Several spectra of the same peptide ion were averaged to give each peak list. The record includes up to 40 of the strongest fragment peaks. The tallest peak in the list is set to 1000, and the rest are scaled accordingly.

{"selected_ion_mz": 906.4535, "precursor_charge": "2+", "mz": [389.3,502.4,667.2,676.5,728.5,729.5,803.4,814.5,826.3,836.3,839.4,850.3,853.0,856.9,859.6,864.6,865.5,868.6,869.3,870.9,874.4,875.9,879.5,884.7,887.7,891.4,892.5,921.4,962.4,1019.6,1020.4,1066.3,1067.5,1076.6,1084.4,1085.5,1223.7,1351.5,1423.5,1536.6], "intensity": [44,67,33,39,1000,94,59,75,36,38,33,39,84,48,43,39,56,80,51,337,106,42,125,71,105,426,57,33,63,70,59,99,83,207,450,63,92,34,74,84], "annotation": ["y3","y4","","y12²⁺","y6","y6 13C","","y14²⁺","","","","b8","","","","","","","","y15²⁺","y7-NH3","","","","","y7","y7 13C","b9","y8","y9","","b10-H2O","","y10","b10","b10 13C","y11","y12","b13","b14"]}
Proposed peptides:
#1 ALFEQM[+15.9949]GGAYPELITR - 0.99
Elemental formula: C81H126N20O25S | Cleavages seen: 12 of 15 | Protein: Uracil-regulated protein 1 (urg1, Q9US41) | Protein's organism: Schizosaccharomyces pombe | Order taken from the database: F3-E4, P11-E12, T15-R16

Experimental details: Sample: Schizosaccharomyces pombe. Fragmentation technique: CID. Fragment masses are of low resolution, good to about 0.5 m/z.